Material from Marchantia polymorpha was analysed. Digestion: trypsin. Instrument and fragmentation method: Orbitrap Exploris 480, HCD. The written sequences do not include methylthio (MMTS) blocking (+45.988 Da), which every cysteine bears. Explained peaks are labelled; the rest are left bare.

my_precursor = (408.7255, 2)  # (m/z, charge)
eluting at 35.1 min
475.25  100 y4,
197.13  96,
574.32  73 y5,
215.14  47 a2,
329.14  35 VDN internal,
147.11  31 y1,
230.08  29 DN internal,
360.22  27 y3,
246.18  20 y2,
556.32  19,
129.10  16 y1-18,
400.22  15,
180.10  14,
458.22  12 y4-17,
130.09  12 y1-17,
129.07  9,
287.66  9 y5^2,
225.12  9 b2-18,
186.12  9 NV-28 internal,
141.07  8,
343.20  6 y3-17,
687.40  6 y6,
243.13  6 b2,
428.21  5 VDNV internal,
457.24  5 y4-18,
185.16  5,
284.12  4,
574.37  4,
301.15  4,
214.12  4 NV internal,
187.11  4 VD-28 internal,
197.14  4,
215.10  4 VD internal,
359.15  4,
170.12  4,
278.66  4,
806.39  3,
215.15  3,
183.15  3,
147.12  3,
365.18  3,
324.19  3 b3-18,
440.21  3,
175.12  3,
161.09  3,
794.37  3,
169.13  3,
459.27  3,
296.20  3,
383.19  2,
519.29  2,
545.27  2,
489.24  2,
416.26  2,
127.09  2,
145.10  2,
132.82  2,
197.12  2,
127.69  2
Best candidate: ELVDNVK
Confidence: high, 99%
Chemical formula: C35H61N9O13
Calculated mass: 815.4389 Da
Cleavages seen: 6 of 6
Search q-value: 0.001
Order not shown by the fragments: none